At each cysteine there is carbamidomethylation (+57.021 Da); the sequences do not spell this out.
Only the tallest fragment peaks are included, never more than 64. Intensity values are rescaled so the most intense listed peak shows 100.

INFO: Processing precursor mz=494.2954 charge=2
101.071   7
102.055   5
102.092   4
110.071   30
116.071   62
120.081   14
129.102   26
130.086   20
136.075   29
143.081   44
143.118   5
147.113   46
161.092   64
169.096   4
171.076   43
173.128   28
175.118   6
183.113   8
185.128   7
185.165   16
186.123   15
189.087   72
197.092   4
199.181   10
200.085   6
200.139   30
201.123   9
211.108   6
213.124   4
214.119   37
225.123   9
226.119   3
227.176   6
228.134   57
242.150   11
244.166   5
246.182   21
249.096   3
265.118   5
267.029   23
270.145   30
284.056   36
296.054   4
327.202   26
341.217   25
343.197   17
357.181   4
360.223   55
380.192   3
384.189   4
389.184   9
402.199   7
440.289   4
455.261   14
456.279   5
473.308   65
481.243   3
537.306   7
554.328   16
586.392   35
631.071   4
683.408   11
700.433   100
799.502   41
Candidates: {"STVNIINVK": "almost certain"}
Modifications: none; Precursor error: +0.2 ppm; Explained intensity: 70%; Backbone bonds with an ion: 7 of 8; Organism: Danio rerio; Neutral mass: 986.576 Da
Ions assigned:
101.071   7 = ?
102.055   5 = ?
102.092   4 = ?
110.071   30 = ?
116.071   62 = ?
120.081   14 = ?
129.102   26 = y1-18
130.086   20 = y1-17
136.075   29 = ?
143.081   44 = ?
143.118   5 = ?
147.113   46 = y1
161.092   64 = a2
169.096   4 = ?
171.076   43 = b2-18
173.128   28 = int. TV-28
175.118   6 = ?
183.113   8 = int. TV-18
185.128   7 = ?
185.165   16 = ?
186.123   15 = int. VN-28
189.087   72 = b2
197.092   4 = ?
199.181   10 = int. II-28
200.085   6 = ?
200.139   30 = int. NI-28
201.123   9 = int. TV
211.108   6 = ?
213.124   4 = ?
214.119   37 = int. VN
225.123   9 = ?
226.119   3 = ?
227.176   6 = int. II
228.134   57 = int. NI
242.150   11 = ?
244.166   5 = ?
246.182   21 = y2
249.096   3 = ?
265.118   5 = ?
267.029   23 = ?
270.145   30 = b3-18
284.056   36 = ?
296.054   4 = ?
327.202   26 = int. VNI
341.217   25 = int. NII
343.197   17 = y3-17
357.181   4 = ?
360.223   55 = y3
380.192   3 = ?
384.189   4 = b4-18
389.184   9 = ?
402.199   7 = b4
440.289   4 = int. VNII
455.261   14 = int. NIIN
456.279   5 = y4-17
473.308   65 = y4
481.243   3 = ?
537.306   7 = ?
554.328   16 = ?
586.392   35 = y5
631.071   4 = ?
683.408   11 = y6-17
700.433   100 = y6
799.502   41 = y7

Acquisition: Sample: Danio rerio. 25 larval heads lysed in LYSE buffer with beads and sonication; iST kit (PreOmics) digestion; C18 nano-LC (Ultimate 3000 RSLCnano) on Q Exactive, HCD; MaxQuant label-free quantification. The sample: material: larval heads. Proteolytic enzyme: trypsin. MS/MS acquired on Q Exactive. The peak lists were processed by MaxQuant, which moves fragments of known charge to their 1+ m/z.